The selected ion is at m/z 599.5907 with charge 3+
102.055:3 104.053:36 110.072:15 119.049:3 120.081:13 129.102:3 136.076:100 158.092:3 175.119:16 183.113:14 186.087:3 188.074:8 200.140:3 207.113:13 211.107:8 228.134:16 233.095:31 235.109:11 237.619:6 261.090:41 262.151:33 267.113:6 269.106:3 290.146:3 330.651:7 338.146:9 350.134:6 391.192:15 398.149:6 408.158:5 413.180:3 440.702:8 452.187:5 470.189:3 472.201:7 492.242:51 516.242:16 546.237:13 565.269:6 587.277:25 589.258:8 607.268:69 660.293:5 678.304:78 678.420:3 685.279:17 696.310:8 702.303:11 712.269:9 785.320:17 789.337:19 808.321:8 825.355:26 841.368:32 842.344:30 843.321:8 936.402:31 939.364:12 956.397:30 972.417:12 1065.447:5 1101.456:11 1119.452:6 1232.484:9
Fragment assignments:
y1: 175.119
y2: 262.151
y3: 391.192
y4: 492.242
y5: 607.268
y6: 678.304
y7: 841.368
y8: 972.417
y9: 1101.456
y10: 1232.484
y11 2+: 685.279
y13 2+: 785.320
y14 2+: 842.344
b2: 228.134
b5: 565.269
b6: 696.310
b7: 825.355
b7 2+: 413.180
b8: 956.397
b9: 1119.452
y1-NH3: 158.092
y4-H2O 2+: 237.619
y5-H2O: 589.258
y6-H2O: 660.293
y6-H2O 2+: 330.651
b2-NH3: 211.107
b7-NH3: 808.321
b8-NH3: 939.364
b8-NH3 2+: 470.189
a2: 200.140
internal-NA: 186.087
internal-YA-CO: 207.113
internal-ME-CO: 233.095
internal-YA: 235.109
internal-ME: 261.090
internal-HM: 269.106
internal-AEH: 338.146
internal-YAD: 350.134
internal-EHM: 398.149
internal-NAEH: 452.187
imm. E: 102.055
imm. M: 104.053
imm. H: 110.072
imm. Y: 136.076
Peptide matches:
- LNAEHMEMYADTESR [0.99]
Modifications: none | Elemental formula: C73H113N21O28S2 | Monoisotopic mass: 1795.7505 Da | Share of listed intensity explained: 80% | Backbone bonds with an ion: 13 of 14 | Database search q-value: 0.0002 | Protein: Acetyl-coA carboxylase (BN1205_071180, V4YZX5) | Position in protein: 3128-3142 | Protein's organism: Toxoplasma gondii | Neutral mass: 1795.750 Da

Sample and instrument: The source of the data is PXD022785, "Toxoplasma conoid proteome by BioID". The specimen is from Toxoplasma gondii RH. Sample conditions: strain: RH Δku80 TATi; material: tachyzoites; treatment: biotin; dose: 150 µM; time: 24 h; medium: ED1 medium in human foreskin fibroblasts; extract: streptavidin pulldown. Protein digestion was performed with trypsin. MS/MS acquired on Q Exactive.